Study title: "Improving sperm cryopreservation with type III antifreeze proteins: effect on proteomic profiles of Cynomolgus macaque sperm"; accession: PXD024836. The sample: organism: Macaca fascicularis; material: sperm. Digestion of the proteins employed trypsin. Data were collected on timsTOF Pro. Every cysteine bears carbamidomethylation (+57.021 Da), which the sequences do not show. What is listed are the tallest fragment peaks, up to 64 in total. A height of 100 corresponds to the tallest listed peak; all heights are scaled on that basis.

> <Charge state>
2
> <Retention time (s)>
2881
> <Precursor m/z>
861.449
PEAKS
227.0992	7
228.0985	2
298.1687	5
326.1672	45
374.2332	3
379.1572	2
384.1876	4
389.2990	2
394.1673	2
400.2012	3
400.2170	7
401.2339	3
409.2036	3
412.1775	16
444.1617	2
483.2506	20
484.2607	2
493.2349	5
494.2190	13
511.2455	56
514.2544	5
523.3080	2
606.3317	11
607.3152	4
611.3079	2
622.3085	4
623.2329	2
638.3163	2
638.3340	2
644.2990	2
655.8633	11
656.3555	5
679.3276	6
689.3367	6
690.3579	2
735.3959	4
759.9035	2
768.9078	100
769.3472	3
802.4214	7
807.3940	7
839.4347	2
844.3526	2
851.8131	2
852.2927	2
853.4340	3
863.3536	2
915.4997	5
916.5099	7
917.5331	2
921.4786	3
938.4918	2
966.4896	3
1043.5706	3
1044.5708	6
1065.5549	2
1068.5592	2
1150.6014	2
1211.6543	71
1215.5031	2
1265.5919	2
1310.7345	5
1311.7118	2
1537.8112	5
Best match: GQPEVPAQLLDAEGAVK
Probability correct: 99%
PTMs: none | Molecular formula: C75H124N20O26 | Calculated mass: 1720.8996 Da | Intensity explained: 77% | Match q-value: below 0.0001 | Measured neutral mass: 1720.883 Da
Peaks accounted for: 374.2332: y4 | 689.3367: y7 +DAE | 802.4214: y8 +L | 915.4997: y9 +L | 1043.5706: y10 +Q | 1211.6543: y12 +PA | 606.3317: y12(2+) | 1310.7345: y13 +V | 655.8633: y13(2+) | 768.9078: y15(2+) +PE | 412.1775: b4 | 511.2455: b5 +V | 679.3276: b7 +PA | 807.3940: b8 +Q | 759.9035: y15-18(2+) | 394.1673: b4-18 | 493.2349: b5-18 | 494.2190: b5-17 | 483.2506: a5 | 227.0992: int(PE) | 326.1672: int(PEV) | 622.3085: int(PEVPAQ)